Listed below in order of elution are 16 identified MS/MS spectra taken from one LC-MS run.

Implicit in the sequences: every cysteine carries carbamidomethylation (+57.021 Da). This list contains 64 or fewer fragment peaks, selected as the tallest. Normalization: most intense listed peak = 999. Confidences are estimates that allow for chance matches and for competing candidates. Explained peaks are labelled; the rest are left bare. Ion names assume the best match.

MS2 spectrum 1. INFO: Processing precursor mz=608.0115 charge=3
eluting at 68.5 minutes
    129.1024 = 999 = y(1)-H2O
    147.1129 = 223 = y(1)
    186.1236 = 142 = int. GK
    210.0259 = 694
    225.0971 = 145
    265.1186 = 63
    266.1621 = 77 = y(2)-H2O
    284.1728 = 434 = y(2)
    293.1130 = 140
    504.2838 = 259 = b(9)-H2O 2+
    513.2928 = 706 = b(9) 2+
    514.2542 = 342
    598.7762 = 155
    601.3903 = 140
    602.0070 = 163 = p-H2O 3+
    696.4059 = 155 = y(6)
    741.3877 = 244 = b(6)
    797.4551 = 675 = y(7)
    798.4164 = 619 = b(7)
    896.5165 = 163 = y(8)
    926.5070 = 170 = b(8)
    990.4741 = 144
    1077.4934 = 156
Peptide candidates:
1) IVRDEQGKVTAIVEHK	very likely
Precursor mass error: +1.0 ppm
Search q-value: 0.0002
Source protein: Bifunctional protein GlmU (glmU, Q88BX6)
Organism: Pseudomonas putida
Residues whose order the peaks leave open: I1-Q6, A11-E14

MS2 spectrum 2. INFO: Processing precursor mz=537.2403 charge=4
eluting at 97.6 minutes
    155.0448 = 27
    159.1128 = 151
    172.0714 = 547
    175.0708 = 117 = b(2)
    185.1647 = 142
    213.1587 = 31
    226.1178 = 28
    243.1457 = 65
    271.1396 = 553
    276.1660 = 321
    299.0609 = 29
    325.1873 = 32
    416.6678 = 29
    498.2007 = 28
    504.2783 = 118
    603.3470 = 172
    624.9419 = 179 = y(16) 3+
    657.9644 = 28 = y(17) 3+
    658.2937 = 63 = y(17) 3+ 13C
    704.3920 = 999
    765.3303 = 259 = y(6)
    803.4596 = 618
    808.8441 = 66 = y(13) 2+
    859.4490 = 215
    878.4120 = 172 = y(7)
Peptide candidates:
1) SSVANAHDADHYICSFSHK	very likely
Precursor mass error: -0.6 ppm
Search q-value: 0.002
Source protein: Glutamate synthase [NADPH] large chain (gltB, Q88CV4)
Organism: Pseudomonas putida
Residues whose order the peaks leave open: A4-A6, H7-Y12, C14-K19

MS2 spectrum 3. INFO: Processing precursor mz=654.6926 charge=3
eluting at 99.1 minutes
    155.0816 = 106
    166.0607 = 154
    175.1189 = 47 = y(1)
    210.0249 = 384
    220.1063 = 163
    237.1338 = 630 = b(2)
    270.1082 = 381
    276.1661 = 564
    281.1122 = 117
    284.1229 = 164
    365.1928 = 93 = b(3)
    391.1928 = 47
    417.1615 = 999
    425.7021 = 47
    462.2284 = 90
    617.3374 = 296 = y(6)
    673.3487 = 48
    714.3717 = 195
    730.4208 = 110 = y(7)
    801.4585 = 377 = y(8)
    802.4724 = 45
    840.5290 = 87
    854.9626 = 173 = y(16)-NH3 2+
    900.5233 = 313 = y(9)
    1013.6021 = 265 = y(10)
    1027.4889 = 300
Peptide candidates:
1) VHQGFDHKLVALSAGVQR	very likely
Precursor mass error: -1.8 ppm
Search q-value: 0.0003
Source protein: Phosphoenolpyruvate synthase (ppsA, Q88L53)
Organism: Pseudomonas putida
Residues whose order the peaks leave open: V1-H2, G4-K8, S13-Q17

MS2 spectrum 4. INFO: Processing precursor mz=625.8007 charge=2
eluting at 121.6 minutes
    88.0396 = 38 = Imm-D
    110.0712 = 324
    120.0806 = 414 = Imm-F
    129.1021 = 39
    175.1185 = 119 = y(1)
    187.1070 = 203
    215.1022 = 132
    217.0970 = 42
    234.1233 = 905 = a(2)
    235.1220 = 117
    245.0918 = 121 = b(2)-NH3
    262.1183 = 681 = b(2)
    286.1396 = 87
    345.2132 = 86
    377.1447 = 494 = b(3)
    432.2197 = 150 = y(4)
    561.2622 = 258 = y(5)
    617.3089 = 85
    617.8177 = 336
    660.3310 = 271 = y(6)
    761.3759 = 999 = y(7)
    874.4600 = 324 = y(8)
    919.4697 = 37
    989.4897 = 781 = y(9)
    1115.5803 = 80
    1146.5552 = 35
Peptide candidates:
1) NFDITVEAGER	very likely
Precursor mass error: -5.6 ppm
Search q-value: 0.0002
Source protein: Probable ATP-binding protein YbiT (ybiT, Q88IR3)
Organism: Pseudomonas putida
Residues whose order the peaks leave open: N1-F2, A8-E10

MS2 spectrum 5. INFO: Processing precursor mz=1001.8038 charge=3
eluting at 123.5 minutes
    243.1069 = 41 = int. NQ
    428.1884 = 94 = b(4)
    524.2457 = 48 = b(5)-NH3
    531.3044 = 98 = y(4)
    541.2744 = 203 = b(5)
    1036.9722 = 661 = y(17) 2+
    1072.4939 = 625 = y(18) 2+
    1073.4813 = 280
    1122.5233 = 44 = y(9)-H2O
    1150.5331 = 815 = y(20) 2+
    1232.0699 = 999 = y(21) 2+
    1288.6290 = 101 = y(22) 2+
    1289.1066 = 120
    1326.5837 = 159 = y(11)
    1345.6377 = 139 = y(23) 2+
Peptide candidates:
1) ANQNLYGVAPYQETKGEEYMGEPMRK	very likely
Precursor mass error: -0.2 ppm
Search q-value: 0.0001
Source protein: RNA polymerase-binding transcription factor DksA (dksA, Q88DX5)
Organism: Pseudomonas putida
Residues whose order the peaks leave open: A1-Q3, G7-V8, P10-K15, G16-E22, P23-K26

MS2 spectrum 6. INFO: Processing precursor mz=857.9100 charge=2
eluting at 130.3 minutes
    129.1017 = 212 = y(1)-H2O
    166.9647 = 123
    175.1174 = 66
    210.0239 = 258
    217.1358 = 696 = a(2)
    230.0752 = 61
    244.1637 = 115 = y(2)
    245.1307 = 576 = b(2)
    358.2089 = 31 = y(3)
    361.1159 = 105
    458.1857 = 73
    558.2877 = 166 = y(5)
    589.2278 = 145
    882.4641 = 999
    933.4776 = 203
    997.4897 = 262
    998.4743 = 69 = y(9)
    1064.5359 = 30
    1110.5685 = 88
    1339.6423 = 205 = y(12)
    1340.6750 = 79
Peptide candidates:
1) MLMNNLDPEVAENPK	very likely
Precursor mass error: -0.7 ppm
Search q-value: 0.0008
Source protein: Urocanate hydratase (hutU, A0A2C5WCF5)
Organism: Pseudomonas putida
Residues whose order the peaks leave open: M1-L2, N4-L6, D7-V10, A11-E12, P14-K15

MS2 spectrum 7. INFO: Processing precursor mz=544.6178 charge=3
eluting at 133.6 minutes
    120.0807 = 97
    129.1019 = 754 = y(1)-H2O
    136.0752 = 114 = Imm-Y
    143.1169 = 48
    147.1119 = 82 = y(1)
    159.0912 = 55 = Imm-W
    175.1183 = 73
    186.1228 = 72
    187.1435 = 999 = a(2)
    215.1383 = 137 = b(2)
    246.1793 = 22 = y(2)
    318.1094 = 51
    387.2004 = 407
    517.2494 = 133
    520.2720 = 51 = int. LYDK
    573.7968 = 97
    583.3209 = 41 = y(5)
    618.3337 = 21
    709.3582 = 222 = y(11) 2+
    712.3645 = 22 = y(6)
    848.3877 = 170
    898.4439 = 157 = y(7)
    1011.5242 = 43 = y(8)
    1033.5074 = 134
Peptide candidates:
1) TLYDKLWEAHEVK	near certain
Precursor mass error: -2.4 ppm
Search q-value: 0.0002
Source protein: 3-isopropylmalate dehydratase large subunit (leuC, Q88LE8)
Organism: Pseudomonas putida
Residues whose order the peaks leave open: T1-L2, Y3-K5, A9-E11

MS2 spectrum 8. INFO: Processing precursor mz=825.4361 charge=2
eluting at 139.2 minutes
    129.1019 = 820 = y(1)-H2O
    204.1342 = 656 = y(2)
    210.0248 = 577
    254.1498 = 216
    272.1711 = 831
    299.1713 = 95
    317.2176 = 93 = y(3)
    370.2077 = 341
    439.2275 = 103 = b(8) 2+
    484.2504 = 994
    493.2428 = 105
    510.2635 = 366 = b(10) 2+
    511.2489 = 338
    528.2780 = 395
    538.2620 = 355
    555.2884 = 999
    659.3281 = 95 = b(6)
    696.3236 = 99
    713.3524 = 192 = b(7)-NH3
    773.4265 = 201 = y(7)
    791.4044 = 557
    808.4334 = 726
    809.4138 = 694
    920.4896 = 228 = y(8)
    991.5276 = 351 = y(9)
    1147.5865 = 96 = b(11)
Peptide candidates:
1) SKEDAKAFAAQWLGK	near certain
Precursor mass error: +0.2 ppm
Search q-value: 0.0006
Source protein: Succinate--CoA ligase [ADP-forming] subunit beta (sucC, Q88FB2)
Organism: Pseudomonas putida
Residues whose order the peaks leave open: S1-K6, G14-K15

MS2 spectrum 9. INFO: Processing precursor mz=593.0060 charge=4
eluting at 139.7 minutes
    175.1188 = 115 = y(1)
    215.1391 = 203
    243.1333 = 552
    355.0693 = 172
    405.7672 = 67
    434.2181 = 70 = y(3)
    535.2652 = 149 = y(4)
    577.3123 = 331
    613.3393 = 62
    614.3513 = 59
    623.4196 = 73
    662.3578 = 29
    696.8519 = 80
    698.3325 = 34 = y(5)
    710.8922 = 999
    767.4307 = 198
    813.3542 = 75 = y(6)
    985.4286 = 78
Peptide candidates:
1) HSGYGKDMSMYGLEDYTCVR	very likely
Precursor mass error: +1.1 ppm
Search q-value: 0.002
Source protein: Medium chain aldehyde dehydrogenase (patD, Q88MT7)
Organism: Pseudomonas putida
Residues whose order the peaks leave open: H1-E14, C18-V19

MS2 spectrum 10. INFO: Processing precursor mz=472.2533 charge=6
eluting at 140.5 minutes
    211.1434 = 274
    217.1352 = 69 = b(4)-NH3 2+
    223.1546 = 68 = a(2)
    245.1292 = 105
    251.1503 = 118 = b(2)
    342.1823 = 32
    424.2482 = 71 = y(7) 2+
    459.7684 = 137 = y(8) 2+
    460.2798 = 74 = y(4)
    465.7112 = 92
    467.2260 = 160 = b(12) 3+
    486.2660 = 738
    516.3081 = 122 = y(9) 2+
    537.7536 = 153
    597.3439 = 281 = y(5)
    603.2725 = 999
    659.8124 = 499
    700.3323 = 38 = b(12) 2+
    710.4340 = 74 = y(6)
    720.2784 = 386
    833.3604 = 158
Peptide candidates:
1) HIKAPNNQHCAQVGELLAHIHLATR	very likely
Precursor mass error: -0.5 ppm
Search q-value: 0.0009
Source protein: Homoserine kinase (thrB, Q88RK8)
Organism: Pseudomonas putida
Residues whose order the peaks leave open: H1-I2, K3-Q12, V13-L16, L22-R25

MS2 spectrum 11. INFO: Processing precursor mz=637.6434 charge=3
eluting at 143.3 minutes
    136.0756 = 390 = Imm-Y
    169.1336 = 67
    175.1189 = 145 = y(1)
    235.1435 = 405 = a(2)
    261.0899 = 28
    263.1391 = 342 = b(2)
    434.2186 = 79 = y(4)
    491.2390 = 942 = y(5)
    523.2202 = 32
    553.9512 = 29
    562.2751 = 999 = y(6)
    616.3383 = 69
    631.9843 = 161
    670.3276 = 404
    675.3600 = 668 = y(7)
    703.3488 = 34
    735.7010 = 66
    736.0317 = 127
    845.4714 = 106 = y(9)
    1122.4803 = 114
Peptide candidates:
1) VYM(ox)QPASDGTGIIAGGAMR	very likely
Precursor mass error: +3.0 ppm
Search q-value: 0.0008
Source protein: Small ribosomal subunit protein uS5 (rpsE, A0A9X8EDP8)
Organism: Pseudomonas putida
Residues whose order the peaks leave open: V1-Y2, M3-T10, G11-I12, G16-M18

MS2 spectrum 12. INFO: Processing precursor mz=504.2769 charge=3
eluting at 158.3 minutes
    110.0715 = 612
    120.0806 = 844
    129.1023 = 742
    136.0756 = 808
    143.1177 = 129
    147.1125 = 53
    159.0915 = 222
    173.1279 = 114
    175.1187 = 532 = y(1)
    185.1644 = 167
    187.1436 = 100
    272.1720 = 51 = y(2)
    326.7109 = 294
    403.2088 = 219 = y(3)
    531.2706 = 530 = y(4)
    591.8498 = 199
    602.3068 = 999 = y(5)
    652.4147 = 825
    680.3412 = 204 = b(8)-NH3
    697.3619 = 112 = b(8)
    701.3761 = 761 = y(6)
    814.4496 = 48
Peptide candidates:
1) AGNQGIGVIVAQMPR	near certain
Precursor mass error: +0.2 ppm
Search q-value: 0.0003
Source protein: Small ribosomal subunit biogenesis GTPase RsgA (rsgA, Q88DC4)
Organism: Pseudomonas putida
Residues whose order the peaks leave open: A1-V8

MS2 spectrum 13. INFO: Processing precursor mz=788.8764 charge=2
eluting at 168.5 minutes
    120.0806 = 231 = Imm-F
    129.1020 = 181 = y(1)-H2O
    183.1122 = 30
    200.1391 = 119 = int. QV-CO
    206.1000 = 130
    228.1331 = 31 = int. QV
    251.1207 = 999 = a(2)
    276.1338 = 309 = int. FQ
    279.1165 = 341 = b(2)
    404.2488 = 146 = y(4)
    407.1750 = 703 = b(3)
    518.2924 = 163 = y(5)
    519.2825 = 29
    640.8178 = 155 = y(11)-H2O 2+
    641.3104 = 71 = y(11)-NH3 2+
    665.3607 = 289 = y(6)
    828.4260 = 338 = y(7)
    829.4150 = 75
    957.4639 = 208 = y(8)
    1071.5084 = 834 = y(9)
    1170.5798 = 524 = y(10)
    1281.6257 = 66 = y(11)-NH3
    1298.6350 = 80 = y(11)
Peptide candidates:
1) MFQVNEYFNGTVK	near certain
Precursor mass error: -0.6 ppm
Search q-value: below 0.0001
Source protein: Pyrimidine/purine nucleoside phosphorylase (ppnP, Q88F51)
Organism: Pseudomonas putida
Residues whose order the peaks leave open: M1-F2, G10-K13

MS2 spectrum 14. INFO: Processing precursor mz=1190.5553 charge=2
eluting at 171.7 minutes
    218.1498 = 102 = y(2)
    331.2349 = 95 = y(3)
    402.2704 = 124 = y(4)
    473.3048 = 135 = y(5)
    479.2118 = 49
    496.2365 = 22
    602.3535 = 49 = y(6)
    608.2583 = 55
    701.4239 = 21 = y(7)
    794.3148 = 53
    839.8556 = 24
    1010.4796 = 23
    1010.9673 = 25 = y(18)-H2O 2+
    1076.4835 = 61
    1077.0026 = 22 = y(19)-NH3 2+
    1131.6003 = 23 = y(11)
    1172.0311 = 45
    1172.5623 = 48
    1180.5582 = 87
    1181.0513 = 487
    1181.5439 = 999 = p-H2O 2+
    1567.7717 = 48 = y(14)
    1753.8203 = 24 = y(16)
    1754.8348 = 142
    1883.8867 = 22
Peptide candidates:
1) (pyro)-QVMREADCLYTEAEVEAAIAK	very likely
Precursor mass error: -5.3 ppm
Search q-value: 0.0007
Residues whose order the peaks leave open: Q1-E5, A6-D7, C8-Y10, T11-E14, A20-K21

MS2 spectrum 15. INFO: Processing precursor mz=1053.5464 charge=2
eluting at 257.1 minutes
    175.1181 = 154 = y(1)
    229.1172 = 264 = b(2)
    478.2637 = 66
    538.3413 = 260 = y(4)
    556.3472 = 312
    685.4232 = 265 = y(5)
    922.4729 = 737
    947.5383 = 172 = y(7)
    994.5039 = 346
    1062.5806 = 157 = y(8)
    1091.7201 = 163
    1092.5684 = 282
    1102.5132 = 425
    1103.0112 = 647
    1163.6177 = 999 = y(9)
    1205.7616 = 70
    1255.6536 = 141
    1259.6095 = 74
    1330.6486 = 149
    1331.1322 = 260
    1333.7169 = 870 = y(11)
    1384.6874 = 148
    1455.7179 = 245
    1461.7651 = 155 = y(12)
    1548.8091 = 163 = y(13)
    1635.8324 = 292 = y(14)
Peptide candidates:
1) IDLESSQGITDYVFHLLR	near certain
Precursor mass error: -0.5 ppm
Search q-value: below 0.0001
Source protein: AMP nucleosidase (PP_3662, Q88GQ6)
Organism: Pseudomonas putida
Residues whose order the peaks leave open: I1-D2, L3-E4, G8-I9, Y12-V13, H15-L17

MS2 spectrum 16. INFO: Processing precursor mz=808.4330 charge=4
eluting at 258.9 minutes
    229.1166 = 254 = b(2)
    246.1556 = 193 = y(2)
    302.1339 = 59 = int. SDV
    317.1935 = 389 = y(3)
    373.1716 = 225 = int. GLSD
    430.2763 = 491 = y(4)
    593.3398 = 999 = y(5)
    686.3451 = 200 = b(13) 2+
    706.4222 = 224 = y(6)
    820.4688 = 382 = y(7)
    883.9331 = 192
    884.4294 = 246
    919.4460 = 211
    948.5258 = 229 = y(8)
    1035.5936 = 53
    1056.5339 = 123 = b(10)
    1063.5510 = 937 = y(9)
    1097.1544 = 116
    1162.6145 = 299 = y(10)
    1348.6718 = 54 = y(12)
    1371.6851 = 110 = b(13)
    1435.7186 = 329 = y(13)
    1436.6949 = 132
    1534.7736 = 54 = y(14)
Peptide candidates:
1) DLLNKLNGMGLSDVLIVSDAVDQNLYLAAR	near certain
Precursor mass error: +0.4 ppm
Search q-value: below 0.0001
Source protein: Large ribosomal subunit protein uL4 (rplD, Q88QN4)
Organism: Pseudomonas putida
Residues whose order the peaks leave open: D1-L2, L3-G10, L11-D13, V14-I16, D19-A20, A29-R30

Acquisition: The sample was taken from Pseudomonas putida KT2440. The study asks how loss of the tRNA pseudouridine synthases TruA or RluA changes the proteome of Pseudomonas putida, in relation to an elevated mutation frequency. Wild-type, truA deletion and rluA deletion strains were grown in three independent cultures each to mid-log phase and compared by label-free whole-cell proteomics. Enzymatic digestion was performed using trypsin. Instrument = LTQ Orbitrap XL.